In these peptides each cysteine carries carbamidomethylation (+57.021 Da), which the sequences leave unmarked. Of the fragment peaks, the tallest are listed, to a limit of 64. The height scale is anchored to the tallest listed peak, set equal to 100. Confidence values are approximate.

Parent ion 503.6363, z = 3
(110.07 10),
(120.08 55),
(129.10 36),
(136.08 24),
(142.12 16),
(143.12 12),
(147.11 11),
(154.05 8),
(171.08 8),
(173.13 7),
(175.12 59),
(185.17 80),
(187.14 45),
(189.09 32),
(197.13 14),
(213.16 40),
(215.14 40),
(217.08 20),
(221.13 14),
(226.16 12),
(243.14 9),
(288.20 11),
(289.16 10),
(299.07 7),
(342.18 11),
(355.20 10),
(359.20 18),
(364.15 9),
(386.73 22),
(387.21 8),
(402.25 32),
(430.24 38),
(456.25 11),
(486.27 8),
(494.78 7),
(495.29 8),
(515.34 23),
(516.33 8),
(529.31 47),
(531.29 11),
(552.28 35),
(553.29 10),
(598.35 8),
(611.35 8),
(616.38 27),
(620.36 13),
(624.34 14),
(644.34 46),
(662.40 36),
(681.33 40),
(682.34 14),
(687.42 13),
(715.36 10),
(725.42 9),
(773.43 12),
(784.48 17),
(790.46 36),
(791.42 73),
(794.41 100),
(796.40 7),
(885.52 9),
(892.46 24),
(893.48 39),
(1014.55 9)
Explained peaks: [(129.10, "a_2"), (175.12, "y_1"), (289.16, "y_2"), (402.25, "y_3"), (486.27, "y_4-NH3"), (495.29, "b_10-NH3++"), (611.35, "y_11-H2O++"), (616.38, "y_5"), (620.36, "y_11++"), (687.42, "y_6"), (725.42, "b_7"), (784.48, "y_7"), (885.52, "y_8"), (1014.55, "y_9")]
Candidates, best first:
1. VGIPKETPALTINR, probability 98%
PTMs: none
Chemical formula: C67H117N19O20
Calculated monoisotopic mass: 1507.8722 Da
Bonds covered: 9 of 13
Organism: Homo sapiens
Observed mass: 1507.887 Da
Residues the ladder does not order: V1-I3, P4-K5, L10-T11
Apparently also in the isolation window: ITFDVAPSR [z=2] - b_2 215.14, y_3 359.20, y_4 430.24, y_5 529.31, y_6 644.34, y_8 892.46

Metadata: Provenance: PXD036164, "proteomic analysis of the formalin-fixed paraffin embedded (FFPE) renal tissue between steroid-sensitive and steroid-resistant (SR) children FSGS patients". The sample was sourced from Homo sapiens. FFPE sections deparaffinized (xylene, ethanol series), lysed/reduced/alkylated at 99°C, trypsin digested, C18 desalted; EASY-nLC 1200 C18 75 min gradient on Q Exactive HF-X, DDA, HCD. Sample details: material: kidney biopsy, formalin-fixed paraffin-embedded; clinical group: focal segmental glomerulosclerosis (children). Digestion enzyme: trypsin. These are HCD spectra.